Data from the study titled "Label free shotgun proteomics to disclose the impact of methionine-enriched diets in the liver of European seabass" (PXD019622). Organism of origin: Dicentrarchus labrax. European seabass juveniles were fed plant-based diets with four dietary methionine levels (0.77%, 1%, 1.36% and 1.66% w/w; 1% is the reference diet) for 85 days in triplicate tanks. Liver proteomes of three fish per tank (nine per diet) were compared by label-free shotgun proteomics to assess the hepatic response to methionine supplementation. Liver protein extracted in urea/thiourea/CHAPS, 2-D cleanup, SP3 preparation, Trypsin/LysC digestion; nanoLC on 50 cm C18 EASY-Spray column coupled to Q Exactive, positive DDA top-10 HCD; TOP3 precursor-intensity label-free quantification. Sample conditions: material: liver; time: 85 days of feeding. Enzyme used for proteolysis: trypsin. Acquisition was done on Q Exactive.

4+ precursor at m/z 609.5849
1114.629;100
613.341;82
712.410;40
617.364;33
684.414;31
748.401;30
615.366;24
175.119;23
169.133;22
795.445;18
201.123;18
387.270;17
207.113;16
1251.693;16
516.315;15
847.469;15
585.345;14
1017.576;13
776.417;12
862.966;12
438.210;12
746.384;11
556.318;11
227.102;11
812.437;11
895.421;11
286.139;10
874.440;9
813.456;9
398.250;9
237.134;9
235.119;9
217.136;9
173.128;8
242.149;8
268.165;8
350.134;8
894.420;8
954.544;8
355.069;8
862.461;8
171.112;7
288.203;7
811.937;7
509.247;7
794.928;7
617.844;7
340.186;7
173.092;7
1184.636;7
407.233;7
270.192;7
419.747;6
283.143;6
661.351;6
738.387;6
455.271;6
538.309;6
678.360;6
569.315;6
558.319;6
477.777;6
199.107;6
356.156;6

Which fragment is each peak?
| m/z | ion |
|---|---|
| 175.119 | y1 +R |
| 288.203 | y2 +L |
| 387.270 | y3 +V |
| 516.315 | y4 +E |
| 617.364 | y5 +T |
| 748.401 | y6 +M |
| 847.469 | y7 +V |
| 1017.576 | y9 +GI |
| 1114.629 | y10 +P |
| 1251.693 | y11 +H |
| 776.417 | y14^2+ +NSV |
| 811.937 | y15^2+ +A |
| 862.461 | y16^2+ +T |
| 270.192 | b2 +RL |
| 398.250 | b3 +Q |
| 455.271 | b4 +G |
| 556.318 | b5 +T |
| 613.341 | b6 +G |
| 712.410 | b7 +V |
| 813.456 | b8 +T |
| 407.233 | b8^2+ |
| 1184.636 | b12 |
| 661.351 | b13^2+ +H |
| 738.387 | b15^2+ +PG |
| 794.928 | b16^2+ +I |
| 538.309 | b5-H2O |
| 795.445 | b8-H2O |
| 585.345 | a6 |
| 684.414 | a7 |
| 171.112 | GI internal |
| 173.092 | TA internal |
| 173.128 | VT-CO internal |
| 201.123 | VT internal |
| 235.119 | HP internal |
| 237.134 | VH internal |
| 242.149 | LQ internal |
| 268.165 | PGI internal |
| 438.210 | NSVH internal |
| 812.437 | y15^2+ 13C |
| 862.966 | y16^2+ 13C |

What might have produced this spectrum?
{"RLQGTGVTANSVHPGIVMTEVLR": "99%"}